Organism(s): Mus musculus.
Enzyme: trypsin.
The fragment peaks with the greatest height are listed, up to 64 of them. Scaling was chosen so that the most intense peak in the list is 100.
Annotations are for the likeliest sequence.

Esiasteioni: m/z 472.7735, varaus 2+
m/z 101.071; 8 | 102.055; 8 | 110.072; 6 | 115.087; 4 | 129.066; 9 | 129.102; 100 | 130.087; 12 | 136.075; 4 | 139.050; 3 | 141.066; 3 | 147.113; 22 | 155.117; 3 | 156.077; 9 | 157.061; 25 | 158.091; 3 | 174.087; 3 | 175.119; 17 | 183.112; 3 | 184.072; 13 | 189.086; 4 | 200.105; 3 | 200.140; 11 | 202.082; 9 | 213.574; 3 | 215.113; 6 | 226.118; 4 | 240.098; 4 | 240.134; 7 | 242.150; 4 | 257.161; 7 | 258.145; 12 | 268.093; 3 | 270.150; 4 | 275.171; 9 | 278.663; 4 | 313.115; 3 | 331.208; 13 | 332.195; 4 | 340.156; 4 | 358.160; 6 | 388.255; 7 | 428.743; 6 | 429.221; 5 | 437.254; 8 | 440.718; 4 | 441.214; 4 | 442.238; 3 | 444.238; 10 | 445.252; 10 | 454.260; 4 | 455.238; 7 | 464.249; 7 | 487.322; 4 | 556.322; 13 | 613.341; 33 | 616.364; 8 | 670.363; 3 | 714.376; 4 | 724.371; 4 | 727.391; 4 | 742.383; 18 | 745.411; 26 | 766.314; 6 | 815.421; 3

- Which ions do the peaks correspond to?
  147.113  y(1) +K
275.171  y(2) +Q
388.255  y(3) +L
487.322  y(4) +V
616.364  y(5) +E
745.411  y(6) +E
437.254  y(7)^2 +K
200.140  b(2) +AK
129.102  y(1)-H2O
130.087  y(1)-NH3
257.161  y(2)-H2O
258.145  y(2)-NH3
727.391  y(6)-H2O
428.743  y(7)-NH3^2
183.112  b(2)-NH3
270.150  b(5)-H2O^2
358.160  int. EEV
101.071  Imm-Q
102.055  Imm-E

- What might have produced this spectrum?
    AKEEVLQK [firm, 99%]